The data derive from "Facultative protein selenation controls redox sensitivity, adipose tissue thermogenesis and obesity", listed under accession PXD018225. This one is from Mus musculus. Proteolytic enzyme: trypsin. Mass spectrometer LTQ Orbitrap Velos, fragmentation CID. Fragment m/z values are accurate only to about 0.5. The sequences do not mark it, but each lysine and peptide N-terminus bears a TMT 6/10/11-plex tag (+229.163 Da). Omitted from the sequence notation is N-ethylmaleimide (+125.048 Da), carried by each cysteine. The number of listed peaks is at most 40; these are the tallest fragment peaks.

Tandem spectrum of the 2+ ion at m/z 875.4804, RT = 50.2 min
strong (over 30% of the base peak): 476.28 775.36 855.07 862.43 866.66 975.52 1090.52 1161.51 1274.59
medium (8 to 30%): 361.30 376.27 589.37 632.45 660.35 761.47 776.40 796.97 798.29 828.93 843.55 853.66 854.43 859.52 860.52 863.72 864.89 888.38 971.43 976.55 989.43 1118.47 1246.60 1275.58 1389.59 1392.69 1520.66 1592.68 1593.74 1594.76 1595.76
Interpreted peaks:
376.27: y1
632.45: y3
761.47: y4
862.43: y5
975.52: y6
1090.52: y7
1161.51: y8
1274.59: y9
1389.59: y10
361.30: b1
476.28: b2
589.37: b3
660.35: b4
775.36: b5
888.38: b6
989.43: b7
1118.47: b8
1246.60: b9
971.43: b7-H2O
860.52: a6
866.66: prec-H2O++
776.40: b5 isotope
976.55: y6 isotope
1275.58: y9 isotope
Putative IDs:
1. MDLADLTEQQK, probability 0.99
PTMs: only the fixed ones
Formula: C69[13C]8H130N16[15N]2O25S
Explained intensity: 74%
Bond coverage: 10 of 10
Source protein: Mitochondrial ribosome-associated GTPase 1 (Mtg1, Q8R2R6)
Residues: 84-94
Protein's organism: Mus musculus
Observed mass: 1748.946 Da
Order not shown by the fragments: none